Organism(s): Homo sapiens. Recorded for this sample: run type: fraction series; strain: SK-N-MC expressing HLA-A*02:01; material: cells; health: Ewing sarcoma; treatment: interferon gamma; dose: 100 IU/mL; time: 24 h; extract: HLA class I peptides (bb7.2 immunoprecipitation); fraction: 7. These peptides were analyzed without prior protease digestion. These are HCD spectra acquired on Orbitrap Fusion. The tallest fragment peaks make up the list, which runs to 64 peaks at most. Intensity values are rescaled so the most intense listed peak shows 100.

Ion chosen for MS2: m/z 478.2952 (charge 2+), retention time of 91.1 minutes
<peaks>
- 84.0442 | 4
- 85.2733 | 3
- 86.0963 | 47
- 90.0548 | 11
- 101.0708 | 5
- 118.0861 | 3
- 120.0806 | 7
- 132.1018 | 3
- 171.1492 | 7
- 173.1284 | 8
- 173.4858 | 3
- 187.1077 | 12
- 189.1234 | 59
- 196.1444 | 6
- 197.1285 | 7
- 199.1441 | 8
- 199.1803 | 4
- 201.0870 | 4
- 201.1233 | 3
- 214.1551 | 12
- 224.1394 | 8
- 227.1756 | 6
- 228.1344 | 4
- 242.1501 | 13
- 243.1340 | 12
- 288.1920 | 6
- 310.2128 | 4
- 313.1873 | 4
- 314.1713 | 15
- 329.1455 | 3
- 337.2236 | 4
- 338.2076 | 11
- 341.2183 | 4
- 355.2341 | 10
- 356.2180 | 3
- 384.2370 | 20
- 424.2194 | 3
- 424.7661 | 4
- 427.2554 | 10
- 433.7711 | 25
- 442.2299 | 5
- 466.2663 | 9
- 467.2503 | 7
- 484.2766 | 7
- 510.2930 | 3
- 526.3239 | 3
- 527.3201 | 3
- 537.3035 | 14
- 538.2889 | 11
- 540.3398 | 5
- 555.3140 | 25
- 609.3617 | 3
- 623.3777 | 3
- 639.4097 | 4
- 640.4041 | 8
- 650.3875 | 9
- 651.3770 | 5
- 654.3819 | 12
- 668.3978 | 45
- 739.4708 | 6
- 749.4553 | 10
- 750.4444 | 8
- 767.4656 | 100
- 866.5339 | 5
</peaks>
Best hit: QLLEAIVVA
Match confidence: 0.99
Formula: C44H78N10O13 | Share of listed intensity explained: 76% | Taxon: Homo sapiens | Precursor neutral mass: 954.576 Da | Stretches of unproven order: Q1-L2
Assigned peaks:
y1: 90.0548
y2: 189.1234
y3: 288.1920
b2: 242.1501
b3: 355.2341
b4: 484.2766
b5: 555.3140
b6: 668.3978
b7: 767.4656
b8: 866.5339
b2-H2O: 224.1394
b3-H2O: 337.2236
b3-NH3: 338.2076
b4-H2O: 466.2663
b4-NH3: 467.2503
b5-H2O: 537.3035
b5-NH3: 538.2889
b6-H2O: 650.3875
b6-NH3: 651.3770
b7-H2O: 749.4553
b7-NH3: 750.4444
a1: 101.0708
a2: 214.1551
a5: 527.3201
a6: 640.4041
a7: 739.4708
VV-CO internal: 171.1492
VV internal: 199.1441
LL-CO internal: 199.1803
EA internal: 201.0870
LL internal: 227.1756
LE internal: 243.1340
LEA internal: 314.1713
LLE internal: 356.2180
LLEA internal: 427.2554
imm. E-H2O: 84.0442
imm. L/I: 86.0963